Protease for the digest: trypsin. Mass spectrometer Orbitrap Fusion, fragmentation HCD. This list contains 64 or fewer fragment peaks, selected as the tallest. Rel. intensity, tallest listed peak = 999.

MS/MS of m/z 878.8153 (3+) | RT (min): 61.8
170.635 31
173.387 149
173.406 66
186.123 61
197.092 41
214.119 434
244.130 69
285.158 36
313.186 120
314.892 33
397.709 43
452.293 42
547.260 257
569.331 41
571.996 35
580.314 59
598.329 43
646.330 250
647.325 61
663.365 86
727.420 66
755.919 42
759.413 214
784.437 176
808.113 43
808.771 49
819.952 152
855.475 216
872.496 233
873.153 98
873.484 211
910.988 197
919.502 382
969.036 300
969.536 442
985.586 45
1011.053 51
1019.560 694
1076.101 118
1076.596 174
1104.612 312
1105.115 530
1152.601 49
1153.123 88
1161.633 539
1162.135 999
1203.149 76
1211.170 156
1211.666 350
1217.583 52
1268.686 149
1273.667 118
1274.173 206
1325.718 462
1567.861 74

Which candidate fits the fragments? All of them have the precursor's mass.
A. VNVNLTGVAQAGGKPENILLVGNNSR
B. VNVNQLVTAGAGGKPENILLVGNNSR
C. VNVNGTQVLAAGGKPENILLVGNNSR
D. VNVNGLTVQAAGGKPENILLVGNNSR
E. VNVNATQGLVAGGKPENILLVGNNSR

Which one? D, VNVNGLTVQAAGGKPENILLVGNNSR. Matches (b and y ions) = 19 for A, 17 for B, 19 for C, 21 for D and 17 for E.

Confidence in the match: very strong, 99%
Fragment assignments: {"y23++ iso1": 1162.135, "y20++": 1019.560, "y23++": 1161.633, "y22++ iso1": 1105.115, "y12": 1325.718, "y19++ iso1": 969.536, "b2": 214.119, "y18++": 919.502, "y24++ iso1": 1211.666, "y22++": 1104.612, "y19++": 969.036, "y5": 547.260, "y6": 646.330, "y8": 872.496, "y17++": 855.475, "y7": 759.413, "y18-NH3++": 910.988, "y15++": 784.437, "y21++ iso1": 1076.596, "y24++": 1211.170, "y16++": 819.952, "b3": 313.186, "y21++": 1076.101, "y23-NH3++": 1153.123, "y12++": 663.365, "y15": 1567.861, "a2": 186.123, "b6-NH3": 580.314, "y20-NH3++": 1011.053, "y9": 985.586, "y14++": 755.919, "b2-NH3": 197.092, "internal NGL": 285.158}